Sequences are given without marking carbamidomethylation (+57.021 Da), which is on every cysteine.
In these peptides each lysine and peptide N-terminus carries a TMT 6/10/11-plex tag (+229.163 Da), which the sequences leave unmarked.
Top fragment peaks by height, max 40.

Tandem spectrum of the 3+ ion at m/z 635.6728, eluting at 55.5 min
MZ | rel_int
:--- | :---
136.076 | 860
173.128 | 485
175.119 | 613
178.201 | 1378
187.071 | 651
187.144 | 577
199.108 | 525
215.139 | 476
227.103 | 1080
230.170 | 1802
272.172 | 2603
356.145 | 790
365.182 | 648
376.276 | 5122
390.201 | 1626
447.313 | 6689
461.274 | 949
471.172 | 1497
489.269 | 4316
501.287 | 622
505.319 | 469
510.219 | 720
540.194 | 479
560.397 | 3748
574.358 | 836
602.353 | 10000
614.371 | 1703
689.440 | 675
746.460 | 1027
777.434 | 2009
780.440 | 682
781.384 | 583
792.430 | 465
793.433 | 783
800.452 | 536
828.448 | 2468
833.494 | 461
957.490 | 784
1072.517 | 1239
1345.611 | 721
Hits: {"CVLPEEDSGELAK": "firm"}
Elemental formula: C76[13C]8H139N17[15N]2O28S; Calculated monoisotopic mass: 1903.9967 Da; Precursor mass error: -0.1 ppm; Intensity explained: 75%; From protein: Serine-threonine kinase receptor-associated protein (Strap, Q9Z1Z2); Location: 305-317; Precursor neutral mass: 1903.997 Da; Stretches of unproven order: P4-E5
Fragment annotation:
int(GE) 187.071
int(PE-28) 199.108
int(PE) 227.103
cleaved tag 230.170
int(PEE) 356.145
y1 376.276
b1 390.201
y2 447.313
a2 461.274
int(PEED) 471.172
b2 489.269
y3 560.397
a3 574.358
b3 602.353
y4 689.440
y5 746.460
a5 800.452
b5 828.448
y6 833.494
b6 957.490
b7 1072.517
b10 1345.611

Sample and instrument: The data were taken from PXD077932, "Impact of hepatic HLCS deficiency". Taxon: Mus musculus. Sample conditions: run type: fraction series; material: liver; genotype: Hlcs floxed; time: 24 h fasted; tmt mix: eGFP-injected control and iCre-injected Hlcs liver knockout; fraction: 18. The peptides result from digestion with trypsin. MS2 spectra: HCD, acquired on Orbitrap Fusion Lumos.